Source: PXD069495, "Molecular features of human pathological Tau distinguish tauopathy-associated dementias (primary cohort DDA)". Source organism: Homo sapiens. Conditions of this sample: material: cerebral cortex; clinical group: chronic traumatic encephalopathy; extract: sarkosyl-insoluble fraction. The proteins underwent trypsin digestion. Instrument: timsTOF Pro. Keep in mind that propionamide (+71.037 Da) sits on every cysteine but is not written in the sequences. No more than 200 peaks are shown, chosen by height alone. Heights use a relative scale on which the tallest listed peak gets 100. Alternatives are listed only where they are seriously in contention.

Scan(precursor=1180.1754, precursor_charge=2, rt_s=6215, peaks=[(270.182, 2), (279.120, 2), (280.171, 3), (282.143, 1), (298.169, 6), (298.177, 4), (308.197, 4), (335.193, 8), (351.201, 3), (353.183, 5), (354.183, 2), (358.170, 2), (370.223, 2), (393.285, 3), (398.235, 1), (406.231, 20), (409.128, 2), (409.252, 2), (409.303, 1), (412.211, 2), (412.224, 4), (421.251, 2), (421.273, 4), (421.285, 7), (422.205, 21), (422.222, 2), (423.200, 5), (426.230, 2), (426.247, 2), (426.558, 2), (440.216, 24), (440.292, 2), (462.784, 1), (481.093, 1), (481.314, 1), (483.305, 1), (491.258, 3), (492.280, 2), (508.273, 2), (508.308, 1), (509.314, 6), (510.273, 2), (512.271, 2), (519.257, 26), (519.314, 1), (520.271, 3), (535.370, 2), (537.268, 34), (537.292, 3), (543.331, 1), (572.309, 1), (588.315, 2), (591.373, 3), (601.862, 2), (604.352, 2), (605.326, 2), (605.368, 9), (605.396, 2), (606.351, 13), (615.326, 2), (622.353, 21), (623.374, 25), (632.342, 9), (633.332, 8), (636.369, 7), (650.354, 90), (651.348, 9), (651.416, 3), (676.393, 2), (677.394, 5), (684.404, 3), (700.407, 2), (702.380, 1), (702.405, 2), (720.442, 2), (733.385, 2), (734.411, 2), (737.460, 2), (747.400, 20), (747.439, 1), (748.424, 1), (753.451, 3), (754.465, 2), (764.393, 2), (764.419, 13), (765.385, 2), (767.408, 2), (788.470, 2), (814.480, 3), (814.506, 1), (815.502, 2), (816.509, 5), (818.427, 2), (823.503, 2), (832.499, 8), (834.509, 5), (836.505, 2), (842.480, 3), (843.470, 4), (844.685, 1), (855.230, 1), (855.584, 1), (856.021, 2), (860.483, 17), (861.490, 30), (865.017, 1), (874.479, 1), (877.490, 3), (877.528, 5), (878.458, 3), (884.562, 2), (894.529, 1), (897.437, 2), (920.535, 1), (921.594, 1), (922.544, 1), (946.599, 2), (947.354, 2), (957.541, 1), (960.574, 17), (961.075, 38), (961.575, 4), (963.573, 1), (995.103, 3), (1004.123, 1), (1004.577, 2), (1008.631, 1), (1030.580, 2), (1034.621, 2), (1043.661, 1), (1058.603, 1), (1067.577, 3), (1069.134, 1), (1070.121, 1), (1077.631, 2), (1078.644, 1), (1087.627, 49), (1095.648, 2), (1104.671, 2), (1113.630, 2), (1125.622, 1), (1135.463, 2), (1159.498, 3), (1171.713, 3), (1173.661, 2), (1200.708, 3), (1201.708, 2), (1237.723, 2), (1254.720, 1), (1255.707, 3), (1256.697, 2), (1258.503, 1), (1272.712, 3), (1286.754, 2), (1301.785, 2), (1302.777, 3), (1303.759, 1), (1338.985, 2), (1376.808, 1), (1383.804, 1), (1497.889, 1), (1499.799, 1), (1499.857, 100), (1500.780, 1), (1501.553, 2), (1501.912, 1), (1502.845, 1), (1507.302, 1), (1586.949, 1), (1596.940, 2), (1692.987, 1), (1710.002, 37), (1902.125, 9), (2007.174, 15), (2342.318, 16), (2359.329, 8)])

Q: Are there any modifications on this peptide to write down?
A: Yes, this peptide has cyclisation to pyroglutamate on the N-terminus.

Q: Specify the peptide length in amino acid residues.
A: It contains 23 residues.

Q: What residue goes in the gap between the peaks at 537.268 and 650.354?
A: The gap is 113.086, which matches leucine or isoleucine (L/I), residue mass 113.084.

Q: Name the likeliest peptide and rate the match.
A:
1. [Gln->pyro-Glu]-QLQSPLPLPTTLPLLSASIASTK	0.99

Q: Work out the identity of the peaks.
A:
298.177: SPL internal
308.197: PLP internal
335.193: y3
353.183: b3
406.231: y4
422.205: b4-H2O
440.216: b4
519.257: b5-H2O
519.314: y5
537.268: b5
606.351: y6
622.353: a6
623.374: PLPTTL internal
632.342: b6-H2O
633.332: b6-NH3
650.354: b6
677.394: y7
747.400: b7
764.419: y8
842.480: b8-H2O
843.470: b8-NH3
860.483: b8
877.490: y9
957.541: b9
960.574: y19^2+
961.075: y19^2+ 13C
961.575: y19^2+ 13C2
995.103: y20-H2O^2+
1058.603: b10
1087.627: y11
1200.708: y12
1201.708: y12 13C
1254.720: b12-H2O
1255.707: b12-NH3
1272.712: b12
1301.785: y13
1499.857: y15
1692.987: y17-NH3
1710.002: y17
1902.125: y19-H2O
2007.174: y20

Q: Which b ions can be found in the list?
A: b3, b4, b5, b6, b7, b8, b9, b10 and b12.

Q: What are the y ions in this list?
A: y3, y4, y5, y6, y7, y8, y9, y11, y12, y13, y15, y17, y19 and y20.